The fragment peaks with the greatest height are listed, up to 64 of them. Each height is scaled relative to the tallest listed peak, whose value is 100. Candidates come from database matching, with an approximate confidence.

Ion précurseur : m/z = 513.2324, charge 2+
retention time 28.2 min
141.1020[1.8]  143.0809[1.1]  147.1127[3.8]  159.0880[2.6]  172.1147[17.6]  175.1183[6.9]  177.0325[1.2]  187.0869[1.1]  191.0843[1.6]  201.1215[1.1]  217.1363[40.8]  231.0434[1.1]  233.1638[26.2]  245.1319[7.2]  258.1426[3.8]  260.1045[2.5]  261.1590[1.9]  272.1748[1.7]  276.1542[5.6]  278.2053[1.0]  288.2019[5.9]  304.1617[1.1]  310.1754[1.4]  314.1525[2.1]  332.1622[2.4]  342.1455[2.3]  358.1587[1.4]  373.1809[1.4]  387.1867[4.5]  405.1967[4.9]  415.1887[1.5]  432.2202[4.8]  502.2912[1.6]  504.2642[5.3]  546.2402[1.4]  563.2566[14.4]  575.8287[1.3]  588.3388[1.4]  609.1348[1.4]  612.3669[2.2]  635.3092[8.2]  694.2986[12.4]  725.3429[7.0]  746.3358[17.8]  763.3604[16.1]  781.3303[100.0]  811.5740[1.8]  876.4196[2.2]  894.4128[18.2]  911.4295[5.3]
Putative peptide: MLSMMQER
Estimated confidence: very strong, 99%
Mods: none
Formula: C40H72N12O13S3
Error: -0.1 ppm
Bonds covered: 7 of 7
Residues whose order the peaks leave open: none
Assigned peaks: [(781.3303, "y6"), (217.1363, "a2"), (894.4128, "y7"), (563.2566, "y4"), (694.2986, "y5"), (245.1319, "b2"), (175.1183, "y1"), (432.2202, "y3"), (260.1045, "internal-MQ"), (332.1622, "b3"), (314.1525, "b3-H2O"), (415.1887, "y3-NH3"), (304.1617, "y2"), (201.1215, "internal-LS")]

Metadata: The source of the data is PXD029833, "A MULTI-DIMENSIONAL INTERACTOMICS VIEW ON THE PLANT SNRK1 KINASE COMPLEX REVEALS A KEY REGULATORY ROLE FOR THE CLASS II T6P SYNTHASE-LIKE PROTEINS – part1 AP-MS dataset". Sampled organism(s): Arabidopsis thaliana. Digestion protease: trypsin.